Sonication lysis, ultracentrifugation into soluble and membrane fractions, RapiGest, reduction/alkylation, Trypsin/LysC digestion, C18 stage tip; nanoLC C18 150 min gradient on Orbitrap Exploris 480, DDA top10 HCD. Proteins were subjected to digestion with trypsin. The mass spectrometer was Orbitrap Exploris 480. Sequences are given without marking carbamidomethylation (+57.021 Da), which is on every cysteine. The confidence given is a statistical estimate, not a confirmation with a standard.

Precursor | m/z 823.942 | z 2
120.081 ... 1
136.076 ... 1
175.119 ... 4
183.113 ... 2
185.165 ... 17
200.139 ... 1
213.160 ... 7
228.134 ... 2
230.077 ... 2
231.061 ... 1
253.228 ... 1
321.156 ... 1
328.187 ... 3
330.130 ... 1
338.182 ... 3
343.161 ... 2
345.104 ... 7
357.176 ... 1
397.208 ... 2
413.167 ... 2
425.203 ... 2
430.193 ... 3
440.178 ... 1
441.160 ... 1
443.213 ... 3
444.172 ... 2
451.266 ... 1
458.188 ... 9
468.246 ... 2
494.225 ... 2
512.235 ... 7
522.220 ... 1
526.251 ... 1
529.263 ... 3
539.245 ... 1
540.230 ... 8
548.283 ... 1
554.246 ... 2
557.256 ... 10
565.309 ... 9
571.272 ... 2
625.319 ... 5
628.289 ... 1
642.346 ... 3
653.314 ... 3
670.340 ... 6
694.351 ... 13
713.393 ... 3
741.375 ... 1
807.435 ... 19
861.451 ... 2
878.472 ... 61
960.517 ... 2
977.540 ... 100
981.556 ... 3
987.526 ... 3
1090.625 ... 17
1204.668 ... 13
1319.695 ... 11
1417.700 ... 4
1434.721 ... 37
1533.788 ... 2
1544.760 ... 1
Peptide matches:
- LVDDNIVALENIYR - secure, 99%
PTMs: none; Chemical formula: C73H119N19O24; Monoisotopic mass: 1645.8675 Da; Matched intensity: 89%; Backbone bonds with an ion: 13 of 13; Precursor neutral mass: 1645.869 Da; Residues whose order the peaks leave open: none
Ions assigned:
mz,ion
175.119,y1 +R
338.182,y2 +Y
451.266,y3 +I
565.309,y4 +N
694.351,y5 +E
807.435,y6 +L
878.472,y7 +A
977.540,y8 +V
1090.625,y9 +I
1204.668,y10 +N
1319.695,y11 +D
1434.721,y12 +D
1533.788,y13 +V
213.160,b2 +LV
328.187,b3 +D
443.213,b4 +D
557.256,b5 +N
670.340,b6 +I
321.156,y2-NH3
548.283,y4-NH3
861.451,y7-NH3
960.517,y8-NH3
1417.700,y12-NH3
425.203,b4-H2O
539.245,b5-H2O
540.230,b5-NH3
653.314,b6-NH3
185.165,a2
529.263,a5
642.346,a6
200.139,int. NI-CO
228.134,int. NI
230.077,int. DN
231.061,int. DD
330.130,int. VDD
343.161,int. DNI
345.104,int. DDN
357.176,int. LEN
444.172,int. VDDN
458.188,int. DDNI
136.076,immonium Y